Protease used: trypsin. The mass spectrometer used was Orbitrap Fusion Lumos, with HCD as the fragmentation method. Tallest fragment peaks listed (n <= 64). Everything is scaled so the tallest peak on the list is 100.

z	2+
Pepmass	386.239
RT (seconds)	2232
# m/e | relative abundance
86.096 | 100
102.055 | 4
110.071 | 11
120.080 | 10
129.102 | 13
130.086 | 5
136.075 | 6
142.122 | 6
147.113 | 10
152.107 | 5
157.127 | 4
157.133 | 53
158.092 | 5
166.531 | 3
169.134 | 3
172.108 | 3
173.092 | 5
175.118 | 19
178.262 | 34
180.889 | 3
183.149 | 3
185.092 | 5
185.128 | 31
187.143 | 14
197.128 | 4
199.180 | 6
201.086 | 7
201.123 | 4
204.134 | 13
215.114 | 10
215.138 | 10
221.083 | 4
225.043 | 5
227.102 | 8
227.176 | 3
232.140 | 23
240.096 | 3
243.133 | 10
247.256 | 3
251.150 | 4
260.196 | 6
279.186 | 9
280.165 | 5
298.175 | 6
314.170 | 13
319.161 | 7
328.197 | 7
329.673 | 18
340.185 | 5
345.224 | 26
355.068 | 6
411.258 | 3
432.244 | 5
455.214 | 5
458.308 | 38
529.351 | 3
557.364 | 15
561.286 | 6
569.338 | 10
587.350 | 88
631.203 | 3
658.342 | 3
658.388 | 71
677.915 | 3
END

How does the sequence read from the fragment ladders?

The precursor is at m/z 386.239, its charge is 2+, and its neutral mass is 770.463 Da.

y ions, from the C-terminus, starting at water plus a proton (19.018):
y1 175.118: +156.100 = R
y2 232.140: +57.022 = G
y3 345.224: +113.084 = L/I
y4 458.308: +113.084 = L/I
y5 587.350: +129.042 = E
y6 658.388: +71.038 = A
Interval from the last y ion to the full peptide (MH+): 113.08 = L/I

With a proton (1.007) as the starting point, the b ladder from the N-terminus reads:
b2 185.128: +184.121 = possibly A + L/I (order not shown)
b3 314.170: +129.042 = E

The match is the peptide LAELIGR. Its calculated mass is 770.465 Da. The mass differences alone cannot distinguish L from I.

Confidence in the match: very strong
Peak assignments: 86.096 imm. L/I | 587.350 y(5) | 658.388 y(6) | 157.133 a(2) | 458.308 y(4) | 185.128 b(2) | 345.224 y(3) | 232.140 y(2) | 175.118 y(1) | 314.170 b(3) | 243.133 int. EL | 215.114 y(2)-NH3 | 569.338 y(5)-H2O | 215.138 int. EL-CO | 201.086 int. AE | 328.197 y(3)-NH3 | 199.180 int. LI-CO | 158.092 y(1)-NH3 | 173.092 int. AE-CO | 102.055 imm. E | 227.176 int. LI